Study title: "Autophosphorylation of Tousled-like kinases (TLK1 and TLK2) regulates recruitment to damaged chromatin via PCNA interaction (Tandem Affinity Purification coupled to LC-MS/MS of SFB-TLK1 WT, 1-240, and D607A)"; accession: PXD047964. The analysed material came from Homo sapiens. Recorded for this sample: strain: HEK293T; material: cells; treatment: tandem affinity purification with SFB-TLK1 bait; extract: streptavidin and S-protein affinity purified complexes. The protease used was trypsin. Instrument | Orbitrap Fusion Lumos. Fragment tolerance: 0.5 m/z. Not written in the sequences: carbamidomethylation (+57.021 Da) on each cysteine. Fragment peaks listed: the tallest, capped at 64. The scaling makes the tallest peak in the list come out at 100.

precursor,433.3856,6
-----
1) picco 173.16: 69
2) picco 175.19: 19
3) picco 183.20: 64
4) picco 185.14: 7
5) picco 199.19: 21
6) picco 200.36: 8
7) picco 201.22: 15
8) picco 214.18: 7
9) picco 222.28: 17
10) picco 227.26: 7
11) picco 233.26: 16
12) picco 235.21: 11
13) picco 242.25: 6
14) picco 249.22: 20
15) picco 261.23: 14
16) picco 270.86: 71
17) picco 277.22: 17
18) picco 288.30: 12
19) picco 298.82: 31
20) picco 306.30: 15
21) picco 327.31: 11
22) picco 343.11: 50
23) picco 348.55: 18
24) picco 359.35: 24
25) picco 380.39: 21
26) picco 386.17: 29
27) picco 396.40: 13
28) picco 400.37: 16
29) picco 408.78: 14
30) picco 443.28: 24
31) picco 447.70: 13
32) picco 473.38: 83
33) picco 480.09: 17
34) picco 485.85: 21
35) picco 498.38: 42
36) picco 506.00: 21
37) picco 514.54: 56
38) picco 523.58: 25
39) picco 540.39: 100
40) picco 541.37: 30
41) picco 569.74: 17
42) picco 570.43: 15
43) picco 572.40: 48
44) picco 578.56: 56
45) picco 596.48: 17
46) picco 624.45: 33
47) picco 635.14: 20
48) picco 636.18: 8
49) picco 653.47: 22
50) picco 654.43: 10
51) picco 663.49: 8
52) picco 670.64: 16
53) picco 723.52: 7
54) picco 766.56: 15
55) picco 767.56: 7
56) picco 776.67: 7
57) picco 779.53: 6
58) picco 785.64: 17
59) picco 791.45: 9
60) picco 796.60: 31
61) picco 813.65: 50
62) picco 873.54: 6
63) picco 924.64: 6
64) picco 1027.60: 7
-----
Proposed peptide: KEDRFDVHQ[Deamidated]LANDPYLLPHMR
Certainty: moderate, 75%
Also possible: KEDRFDVHQLAN[Deamidated]DPYLLPHMR (very low, 20%)
Positional isomers that this scan does not fully resolve.
Protein match: Serine/threonine-protein kinase tousled-like 1 (TLK1, Q9UKI8) | Location: 719-739 | Species: Homo sapiens
Explained peaks, taking the likeliest candidate:
| m/z | ion |
|---|---|
| 175.19 | y1 |
| 306.30 | y2 |
| 443.28 | y3 |
| 222.28 | y3++ |
| 540.39 | y4 |
| 270.86 | y4++ |
| 653.47 | y5 |
| 327.31 | y5++ |
| 766.56 | y6 |
| 791.45 | b6 |
| 396.40 | b6++ |
| 1027.60 | b8 |
| 514.54 | b8++ |
| 485.85 | b12+++ |
| 785.64 | b13++ |
| 288.30 | y2-H2O |
| 873.54 | b7-NH3 |
| 541.37 | y4 isotope |
| 654.43 | y5 isotope |
| 767.56 | y6 isotope |